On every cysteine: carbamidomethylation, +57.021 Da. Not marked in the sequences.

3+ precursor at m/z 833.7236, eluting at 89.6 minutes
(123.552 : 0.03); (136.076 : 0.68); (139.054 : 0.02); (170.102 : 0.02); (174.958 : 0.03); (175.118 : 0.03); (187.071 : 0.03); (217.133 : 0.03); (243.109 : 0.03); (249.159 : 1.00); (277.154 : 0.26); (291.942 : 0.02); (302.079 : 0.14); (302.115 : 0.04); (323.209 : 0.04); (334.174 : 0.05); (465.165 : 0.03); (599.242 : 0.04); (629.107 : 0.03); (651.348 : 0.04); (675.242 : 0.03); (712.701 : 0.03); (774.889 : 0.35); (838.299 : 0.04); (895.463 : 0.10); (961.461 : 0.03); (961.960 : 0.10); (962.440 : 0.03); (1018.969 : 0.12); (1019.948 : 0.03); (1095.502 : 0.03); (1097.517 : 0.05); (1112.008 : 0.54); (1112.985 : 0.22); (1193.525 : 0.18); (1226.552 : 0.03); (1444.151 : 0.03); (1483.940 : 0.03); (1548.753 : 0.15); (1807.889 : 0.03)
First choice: IYGEDGGQMPPKESDMITEFVR
P(correct): 99%
PTMs: none
Precursor error: +1.3 ppm
Matched intensity: 79%
Backbone bonds with an ion: 12 of 21
Observed mass: 2498.149 Da
Residues whose order the peaks leave open: Q8-M9, P10-K12, S14-D15, M16-I17, T18-V21
Peak labels: 249.159 = a(2); 136.076 = immonium Y; 1112.008 = y(20) 2+; 774.889 = y(13) 2+; 277.154 = b(2); 1193.525 = y(21) 2+; 1548.753 = y(13); 1018.969 = y(18) 2+; 895.463 = y(7); 1097.517 = y(9); 334.174 = b(3); 651.348 = y(5); 323.209 = internal-PPK; 175.118 = y(1); 1226.552 = y(10); 187.071 = internal-GE; 961.461 = y(17) 2+; 1807.889 = y(15); 243.109 = internal-GGQ

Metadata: Sample conditions: organism: Liquorilactobacillus hordei; strain: TMW 1.1822; material: whole culture cells; treatment: none (single culture); time: 10 hour; medium: water kefir medium. Protease for the digest: trypsin. Tandem mass spectra were obtained on Q Exactive HF by means of HCD fragmentation.